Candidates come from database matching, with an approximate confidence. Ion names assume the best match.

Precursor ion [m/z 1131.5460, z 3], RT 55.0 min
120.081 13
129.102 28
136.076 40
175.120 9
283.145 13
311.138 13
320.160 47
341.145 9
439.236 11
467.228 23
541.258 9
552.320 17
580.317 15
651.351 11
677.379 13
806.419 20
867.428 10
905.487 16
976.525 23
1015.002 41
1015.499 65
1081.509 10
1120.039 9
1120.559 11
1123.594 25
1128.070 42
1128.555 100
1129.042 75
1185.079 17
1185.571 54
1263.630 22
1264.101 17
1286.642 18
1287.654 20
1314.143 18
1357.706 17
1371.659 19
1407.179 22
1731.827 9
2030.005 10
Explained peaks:
* 175.12 = y1 +R
* 677.38 = y6
* 806.42 = y7 +E
* 905.49 = y8 +V
* 976.53 = y9 +A
* 1123.59 = y10 +F
* 1286.64 = y11 +Y
* 1357.71 = y12 +A
* 2030.01 = y18
* 1015.50 = y18^2
* 1128.56 = y20^2 +PE
* 1185.57 = y21^2 +N
* 1314.14 = y24^2 +TGV
* 1371.66 = y25^2 +D
* 1407.18 = y26^2 +A
* 320.16 = b3 +GVY
* 467.23 = b4 +F
* 580.32 = b5 +L
* 651.35 = b6 +A
* 867.43 = b8 +DT
* 1120.04 = y20-NH3^2
* 129.10 = a2
* 439.24 = a4
* 552.32 = a5
* 283.15 = int(YF-CO)
* 311.14 = int(YF)
* 341.15 = int(NPE)
* 120.08 = immonium F
* 136.08 = immonium Y
* 1287.65 = y11 M+1
Assignment: GVYFLADTGVNPEPTVEN[Deamidated]MAYFAVETAKMAR
Assignment confidence: 35%
Alternative assignments: GVYFLADTGVN[Deamidated]PEPTVENMAYFAVETAKMAR, 10%

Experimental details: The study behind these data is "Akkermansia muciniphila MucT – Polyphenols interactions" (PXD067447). Sample species: Akkermansia muciniphila ATCC BAA-835. Conditions of this sample: strain: MucT (ATCC BAA-835); material: cells; medium: basal medium; treatment: vehicle control; time: 12 h. Proteins were subjected to digestion with trypsin. Spectra were recorded on Orbitrap Exploris 480 using HCD fragmentation.